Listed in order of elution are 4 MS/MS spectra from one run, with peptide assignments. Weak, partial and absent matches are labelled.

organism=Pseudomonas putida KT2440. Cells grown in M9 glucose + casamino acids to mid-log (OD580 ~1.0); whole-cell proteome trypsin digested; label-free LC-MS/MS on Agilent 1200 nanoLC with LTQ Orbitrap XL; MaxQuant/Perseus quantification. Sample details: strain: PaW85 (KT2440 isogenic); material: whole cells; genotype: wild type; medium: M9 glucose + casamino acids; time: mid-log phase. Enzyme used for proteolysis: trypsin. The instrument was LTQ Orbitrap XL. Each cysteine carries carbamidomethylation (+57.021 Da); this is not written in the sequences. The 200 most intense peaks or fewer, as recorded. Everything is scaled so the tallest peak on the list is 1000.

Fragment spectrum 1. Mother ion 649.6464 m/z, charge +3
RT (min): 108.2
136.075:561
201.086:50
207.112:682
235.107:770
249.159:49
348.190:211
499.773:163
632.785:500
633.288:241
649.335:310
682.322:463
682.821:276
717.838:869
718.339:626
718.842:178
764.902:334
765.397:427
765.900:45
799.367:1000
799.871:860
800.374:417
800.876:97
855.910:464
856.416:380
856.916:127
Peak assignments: 799.367 y(14)++, 717.838 y(13)++, 799.871 y(14)++ isotope, 235.107 b(2), 207.112 a(2), 718.339 y(13)++ isotope, 136.075 immonium Y, 632.785 y(11)++, 855.910 y(15)++, 682.322 y(12)++, 800.374 y(14)++ 2nd isotope, 856.416 y(15)++ isotope, 682.821 y(12)++ isotope, 633.288 y(11)++ isotope, 348.190 b(3), 718.842 y(13)++ 2nd isotope, 856.916 y(15)++ 2nd isotope, 800.876 y(14)++ 3rd isotope
Best candidate: AYLYAVAQACDRGETTR selected as M+2
Probability: 90%
Close rivals: none found
Intensity explained: 86% | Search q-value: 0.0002

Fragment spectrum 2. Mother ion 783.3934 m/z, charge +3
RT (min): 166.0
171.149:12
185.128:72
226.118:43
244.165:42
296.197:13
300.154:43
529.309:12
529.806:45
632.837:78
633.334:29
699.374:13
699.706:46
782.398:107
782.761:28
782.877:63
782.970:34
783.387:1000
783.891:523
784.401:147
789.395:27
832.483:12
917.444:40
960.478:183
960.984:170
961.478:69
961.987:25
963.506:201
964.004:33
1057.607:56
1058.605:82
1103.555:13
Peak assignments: 960.478 y(17)++, 960.984 y(17)++ isotope, 185.128 b(2), 961.478 y(17)++ 2nd isotope, 300.154 b(3), 789.395 y(7), 961.987 y(17)++ 3rd isotope, 1103.555 y(10)
Best candidate: LADQPNSYLLESVQGGEKWGR selected as M+1
Probability: 55%
Close rivals: LADEPNSYLLESVQGGEKWGR 35%
Different peptides fit this precursor.

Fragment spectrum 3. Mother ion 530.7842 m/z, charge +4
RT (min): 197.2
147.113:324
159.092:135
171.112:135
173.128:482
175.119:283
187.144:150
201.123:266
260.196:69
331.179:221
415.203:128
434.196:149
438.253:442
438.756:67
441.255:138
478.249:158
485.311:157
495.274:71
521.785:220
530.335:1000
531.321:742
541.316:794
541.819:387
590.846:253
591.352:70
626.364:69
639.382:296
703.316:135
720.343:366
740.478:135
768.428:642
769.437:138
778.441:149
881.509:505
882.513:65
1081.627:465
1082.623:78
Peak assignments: 541.316 y(9)++, 768.428 y(6), 881.509 y(7), 173.128 int SL-CO, 1081.627 y(9), 541.819 y(9)++ isotope, 720.343 b(6), 147.113 y(1), 639.382 y(5), 201.123 int SL, 590.846 y(10)++, 331.179 b(3), 478.249 b(4), 187.144 y(3)++, 434.196 b(7)++, 441.255 y(7)++, 769.437 y(6) isotope, 703.316 b(6)-NH3, 171.112 int AV, 1082.623 y(9) isotope, 591.352 y(10)++ isotope, 626.364 y(11)++, 260.196 y(2), 882.513 y(7) isotope
Best candidate: KAMFQNM[Oxidation]AVSLIEHELIK selected as M+2
Probability: 99%
Close rivals: none found
Intensity explained: 64% | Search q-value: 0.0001

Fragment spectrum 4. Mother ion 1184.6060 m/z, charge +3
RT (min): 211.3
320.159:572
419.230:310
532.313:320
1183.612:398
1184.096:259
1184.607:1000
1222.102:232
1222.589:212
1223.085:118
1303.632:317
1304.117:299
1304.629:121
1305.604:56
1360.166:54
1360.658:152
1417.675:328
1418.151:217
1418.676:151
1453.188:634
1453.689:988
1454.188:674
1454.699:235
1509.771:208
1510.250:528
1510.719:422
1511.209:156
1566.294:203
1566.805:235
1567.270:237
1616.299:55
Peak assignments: 1453.689 b(28)++ isotope, 1454.188 b(28)++ 2nd isotope, 1453.188 b(28)++, 320.159 b(3), 1417.675 y(26)++, 532.313 b(5), 1303.632 y(24)++, 419.230 b(4), 1454.699 b(28)++ 3rd isotope, 1566.805 y(29)++ isotope, 1222.102 y(23)++, 1509.771 b(29)++, 1566.294 y(29)++, 1360.658 y(25)++ isotope, 1360.166 y(25)++
Best candidate: GYVVLIADLYGQSVRPSNADEAGVAMMPLKNDR selected as M+2
Probability: 85%
Close rivals: none found
Intensity explained: 56% | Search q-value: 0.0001